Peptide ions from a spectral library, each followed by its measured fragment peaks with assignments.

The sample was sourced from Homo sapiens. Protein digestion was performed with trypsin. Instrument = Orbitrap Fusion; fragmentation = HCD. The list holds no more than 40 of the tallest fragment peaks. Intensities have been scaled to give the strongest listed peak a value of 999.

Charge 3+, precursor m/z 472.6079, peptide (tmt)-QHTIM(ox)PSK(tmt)
- 110.071 -- 214 [immonium H]
- 173.452 -- 44
- 173.462 -- 116
- 175.119 -- 104
- 230.170 -- 230 [tag ion]
- 234.150 -- 109
- 248.148 -- 166 [b2(2+)]
- 248.181 -- 253
- 275.668 -- 145
- 276.658 -- 153
- 280.684 -- 103 [y3(2+)]
- 284.674 -- 109
- 289.666 -- 355 [b3-H2O(2+)]
- 298.671 -- 433 [b3(2+)]
- 319.203 -- 52
- 322.202 -- 140
- 332.211 -- 248
- 333.201 -- 55
- 341.215 -- 123
- 346.208 -- 125 [b4-H2O(2+)]
- 355.213 -- 75 [b4(2+)]
- 358.229 -- 129 [b1]
- 376.276 -- 231 [y1]
- 396.731 -- 61
- 406.201 -- 43
- 428.731 -- 94 [b5(2+)]
- 451.275 -- 143 [prec-CH4SO(3+)]
- 463.308 -- 246 [y2]
- 467.293 -- 59 [a2]
- 495.288 -- 263 [b2]
- 552.308 -- 129
- 560.361 -- 999 [y3]
- 572.363 -- 48
- 578.326 -- 121 [b3-H2O]
- 596.336 -- 222 [b3]
- 605.383 -- 41
- 643.399 -- 239 [y4-CH4SO]
- 707.396 -- 118 [y4]
- 709.421 -- 79 [b4]
- 792.458 -- 43 [b5-CH4SO]
Certainty: 99%

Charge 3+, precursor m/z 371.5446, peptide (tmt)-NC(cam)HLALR
- 110.071 -- 999 [immonium H]
- 116.017 -- 53
- 116.071 -- 52
- 133.043 -- 75 [immonium C(cam)]
- 156.113 -- 52
- 157.134 -- 170 [LA-CO internal]
- 158.092 -- 123 [y1-NH3]
- 173.462 -- 49
- 175.119 -- 507 [y1]
- 185.129 -- 135 [LA internal]
- 230.170 -- 196 [tag ion]
- 253.139 -- 77
- 255.145 -- 50
- 261.653 -- 54
- 271.176 -- 162 [y2-NH3]
- 285.010 -- 194
- 286.009 -- 51
- 288.203 -- 109 [y2]
- 298.644 -- 136
- 307.157 -- 841
- 316.218 -- 95 [a1]
- 321.155 -- 87 [b3(2+)]
- 324.203 -- 43
- 342.213 -- 75 [y3-NH3]
- 344.213 -- 431 [b1]
- 355.070 -- 79
- 359.240 -- 637 [y3]
- 361.240 -- 124
- 367.229 -- 55
- 376.275 -- 48
- 413.235 -- 113
- 443.317 -- 42
- 471.313 -- 67
- 472.324 -- 592 [y4]
- 476.249 -- 513 [a2]
- 504.244 -- 564 [b2]
- 588.358 -- 90
- 609.383 -- 66 [y5]
- 613.308 -- 130 [a3]
- 641.304 -- 157 [b3]
Certainty: 99%

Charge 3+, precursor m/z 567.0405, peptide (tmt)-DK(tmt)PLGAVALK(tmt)
- 110.071 -- 101
- 120.081 -- 95
- 136.076 -- 52
- 173.457 -- 150
- 230.170 -- 367 [tag ion]
- 248.181 -- 187
- 272.172 -- 53
- 337.734 -- 113
- 345.197 -- 256 [b1]
- 351.731 -- 186 [b2(2+)]
- 376.276 -- 435 [y1]
- 442.803 -- 124
- 456.800 -- 204 [b4(2+)]
- 485.311 -- 185 [b5(2+)]
- 489.360 -- 315 [y2]
- 505.318 -- 84
- 506.832 -- 167
- 520.327 -- 52
- 520.829 -- 476 [b6(2+)]
- 556.366 -- 135
- 560.398 -- 529 [y3]
- 561.040 -- 54 [prec-H2O(3+)]
- 570.363 -- 434 [b7(2+)]
- 605.882 -- 380 [b8(2+)]
- 652.388 -- 56
- 655.318 -- 48
- 659.465 -- 216 [y4]
- 660.353 -- 66
- 662.425 -- 126 [b9(2+)]
- 677.964 -- 342 [y9(2+)]
- 702.455 -- 71 [b2]
- 730.503 -- 75 [y5]
- 735.478 -- 147
- 770.997 -- 436
- 771.496 -- 999
- 787.524 -- 228 [y6]
- 997.662 -- 219 [y8]
- 1040.649 -- 56 [b6]
- 1139.723 -- 51 [b7]
- 1384.858 -- 57
Certainty: 99%

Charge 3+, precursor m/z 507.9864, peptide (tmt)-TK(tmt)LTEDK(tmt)
- 110.071 -- 53
- 136.076 -- 38
- 173.149 -- 36
- 173.459 -- 70
- 175.119 -- 57
- 230.170 -- 346 [tag ion]
- 248.181 -- 61
- 331.218 -- 36 [b1]
- 344.742 -- 45 [b2(2+)]
- 376.276 -- 272 [y1]
- 387.286 -- 60
- 401.284 -- 65 [b3(2+)]
- 451.807 -- 73 [b4(2+)]
- 484.039 -- 66
- 484.290 -- 48
- 488.542 -- 61
- 491.303 -- 88 [y2]
- 493.312 -- 141
- 501.984 -- 107 [prec-H2O(3+)]
- 516.328 -- 55 [b5(2+)]
- 573.842 -- 224 [b6(2+)]
- 582.848 -- 128
- 583.289 -- 88
- 596.373 -- 51 [y6(2+)]
- 620.347 -- 85 [y3]
- 646.895 -- 179
- 673.905 -- 84
- 675.409 -- 85
- 682.414 -- 417
- 682.914 -- 843
- 683.415 -- 910
- 683.917 -- 984
- 684.418 -- 999
- 721.393 -- 107 [y4]
- 834.477 -- 62 [y5]
- 1205.692 -- 46
- 1207.694 -- 64
- 1209.694 -- 51
- 1211.714 -- 59
- 1213.709 -- 71
Certainty: 99%